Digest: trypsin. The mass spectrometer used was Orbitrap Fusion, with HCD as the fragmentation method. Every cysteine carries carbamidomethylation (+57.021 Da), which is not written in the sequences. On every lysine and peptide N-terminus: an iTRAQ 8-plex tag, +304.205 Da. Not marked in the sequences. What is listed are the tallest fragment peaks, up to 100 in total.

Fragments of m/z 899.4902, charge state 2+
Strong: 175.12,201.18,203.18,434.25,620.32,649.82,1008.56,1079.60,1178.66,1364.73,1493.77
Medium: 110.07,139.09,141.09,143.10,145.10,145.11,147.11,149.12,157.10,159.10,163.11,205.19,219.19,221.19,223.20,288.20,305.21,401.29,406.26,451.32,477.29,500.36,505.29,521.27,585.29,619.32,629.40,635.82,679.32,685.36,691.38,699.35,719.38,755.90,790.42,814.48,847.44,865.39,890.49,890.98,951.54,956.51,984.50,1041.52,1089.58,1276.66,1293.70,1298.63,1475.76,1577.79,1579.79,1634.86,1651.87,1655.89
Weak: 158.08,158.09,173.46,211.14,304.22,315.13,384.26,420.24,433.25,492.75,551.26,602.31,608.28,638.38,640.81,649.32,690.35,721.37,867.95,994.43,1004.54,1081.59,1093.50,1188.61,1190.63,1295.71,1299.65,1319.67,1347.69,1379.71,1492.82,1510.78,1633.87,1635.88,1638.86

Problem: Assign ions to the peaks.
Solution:
* 175.12 = y1 +R
* 288.20 = y2 +I
* 401.29 = y3 +L
* 500.36 = y4 +V
* 629.40 = y5 +E
* 814.48 = y7 +GQ
* 951.54 = y8 +H
* 1008.56 = y9 +G
* 1079.60 = y10 +A
* 1178.66 = y11 +V
* 1293.70 = y12 +D
* 1364.73 = y13 +A
* 434.25 = b1 +E
* 505.29 = b2 +A
* 620.32 = b3 +D
* 719.38 = b4 +V
* 790.42 = b5 +A
* 847.44 = b6 +G
* 984.50 = b7 +H
* 492.75 = b7++
* 1041.52 = b8 +G
* 521.27 = b8++
* 585.29 = b9++ +Q
* 1298.63 = b10 +E
* 649.82 = b10++
* 699.35 = b11++ +V
* 1510.78 = b12 +L
* 755.90 = b12++
* 158.09 = y1-NH3
* 384.26 = y3-NH3
* 1276.66 = y12-NH3
* 1347.69 = y13-NH3
* 602.31 = b3-H2O
* 640.81 = b10-H2O++
* 1379.71 = b11-H2O
* 690.35 = b11-H2O++
* 1493.77 = b12-NH3
* 406.26 = a1
* 477.29 = a2
* 956.51 = a7
* 890.49 = prec-H2O++
* 890.98 = prec-NH3++
* 315.13 = int GQE
* 110.07 = imm. H

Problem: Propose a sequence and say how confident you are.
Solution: EADVAGHGQEVLIR
P(correct): 0.99

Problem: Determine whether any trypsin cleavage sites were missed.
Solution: No, none.